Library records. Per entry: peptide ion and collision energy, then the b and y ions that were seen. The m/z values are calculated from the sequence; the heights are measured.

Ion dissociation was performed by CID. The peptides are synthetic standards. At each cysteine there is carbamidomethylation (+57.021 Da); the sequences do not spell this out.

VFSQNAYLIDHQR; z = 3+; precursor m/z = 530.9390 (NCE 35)
175.1190 1 y1
220.6219 3 y3²⁺
247.1441 13 b2
278.1353 1 y4²⁺
303.1775 1 y2
334.1761 1 b3
391.2194 1 y6²⁺
440.2365 1 y3
462.2347 1 b4
472.7511 2 y7²⁺
508.2696 1 y8²⁺
555.2634 2 y4
565.2911 4 y9²⁺
576.2776 1 b5
629.3204 6 y10²⁺
644.8196 1 b11²⁺
647.3148 1 b6
668.3475 1 y5
672.8364 100 y11²⁺
746.3706 23 y12²⁺
781.4315 1 y6
810.3781 1 b7
923.4622 1 b8
1015.5320 1 y8
1036.5463 1 b9
1129.5748 1 y9
1151.5731 1 b10

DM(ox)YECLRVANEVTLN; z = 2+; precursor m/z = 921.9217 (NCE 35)
263.0696 1 b2
347.1925 5 y3
426.1329 3 b3
446.2609 4 y4
508.2802 1 y9²⁺
542.2335 9 b8²⁺
555.1755 2 b4
575.3035 3 y5
577.7521 1 b9²⁺
634.7736 2 b10²⁺
689.3464 9 y6
699.2949 7 b11²⁺
709.3588 4 y12²⁺
715.2062 4 b5
748.8290 14 b12²⁺
760.3835 5 y7
790.8905 54 y13²⁺
799.3529 41 b13²⁺
828.2903 6 b6
855.8949 100 b14²⁺
859.4520 7 y8
864.4082 53 y14²⁺
984.3914 7 b7
1015.5531 7 y9
1083.4598 10 b8
1128.6372 3 y10
1154.4969 19 b9
1268.5398 8 b10
1288.6678 3 y11
1397.5824 13 b11
1417.7104 1 y12
1496.6509 29 b12
1580.7737 1 y13
1597.6985 6 b13
1710.7826 1 b14

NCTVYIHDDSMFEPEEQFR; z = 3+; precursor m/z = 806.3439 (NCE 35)
275.0808 13 b2
290.1479 1 y4²⁺
322.1874 15 y2
376.1285 3 b3
403.1956 95 y6²⁺
450.2459 31 y3
467.7169 10 y7²⁺
475.1969 6 b4
502.2187 2 b8²⁺
541.2511 20 y8²⁺
559.7322 4 b9²⁺
579.2885 74 y4
603.2482 16 b10²⁺
606.7713 5 y9²⁺
638.2603 10 b5
650.2874 8 y10²⁺
668.7684 32 b11²⁺
708.3311 22 y5
742.3027 100 b12²⁺
751.3444 10 b6
765.3143 7 y12²⁺
833.8438 15 y13²⁺
855.3503 6 b14²⁺
888.4033 8 b7
890.3858 15 y14²⁺
919.8716 8 b15²⁺
934.4265 77 y7
971.9174 55 y15²⁺
984.3929 7 b16²⁺
1081.4949 40 y8
1118.4572 7 b9
1121.9564 7 b18²⁺
1151.9908 4 y18²⁺
1205.4891 11 b10
1212.5354 4 y9
1299.5674 2 y10
1336.5297 36 b11
1414.5944 1 y11
1483.5980 12 b12
1529.6213 1 y12
1612.6406 27 b13